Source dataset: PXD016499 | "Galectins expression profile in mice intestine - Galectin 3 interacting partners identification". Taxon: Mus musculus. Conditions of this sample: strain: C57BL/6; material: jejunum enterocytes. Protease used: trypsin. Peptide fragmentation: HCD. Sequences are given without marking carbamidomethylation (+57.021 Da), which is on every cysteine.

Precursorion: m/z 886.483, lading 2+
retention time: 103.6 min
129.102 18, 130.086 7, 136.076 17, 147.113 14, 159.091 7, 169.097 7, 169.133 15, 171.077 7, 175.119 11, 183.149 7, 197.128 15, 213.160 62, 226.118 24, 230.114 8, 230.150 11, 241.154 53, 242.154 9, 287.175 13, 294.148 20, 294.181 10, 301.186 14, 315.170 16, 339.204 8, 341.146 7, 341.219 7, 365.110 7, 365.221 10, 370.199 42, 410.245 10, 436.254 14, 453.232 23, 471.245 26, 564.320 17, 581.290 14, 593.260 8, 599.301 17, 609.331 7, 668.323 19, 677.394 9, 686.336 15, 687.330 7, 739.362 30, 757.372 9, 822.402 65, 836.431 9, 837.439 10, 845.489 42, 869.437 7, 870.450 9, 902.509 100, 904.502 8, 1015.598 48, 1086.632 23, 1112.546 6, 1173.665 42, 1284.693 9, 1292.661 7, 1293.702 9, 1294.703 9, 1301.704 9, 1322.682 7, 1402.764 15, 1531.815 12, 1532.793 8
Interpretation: (+26.02)-TLETQSALGPALQAAFK (prob. 75%)
Measured neutral mass: 1770.951 Da
Interpreted peaks: y1+ = 147.113, y2+ = 294.181, y3+ = 365.221, y4+ = 436.254, y5+ = 564.320, y6+ = 677.394, y8+ = 845.489, y9+ = 902.509, y10+ = 1015.598, y11+ = 1086.632, y12+ = 1173.665, y13+ = 1301.704, y14+ = 1402.764, y15+ = 1531.815, b2+ = 241.154, b3+ = 370.199, b4+ = 471.245, b5+ = 599.301, b6+ = 686.336, b7+ = 757.372, b8+ = 870.450, y1-H2O+ = 129.102, y1-NH3+ = 130.086, y13-NH3+ = 1284.693, b4-H2O+ = 453.232, b5-H2O+ = 581.290, b6-H2O+ = 668.323, b7-H2O+ = 739.362, a2+ = 213.160, int. PA = 169.097, int. GPA = 226.118, int. TQ = 230.114, int. ALGP = 339.204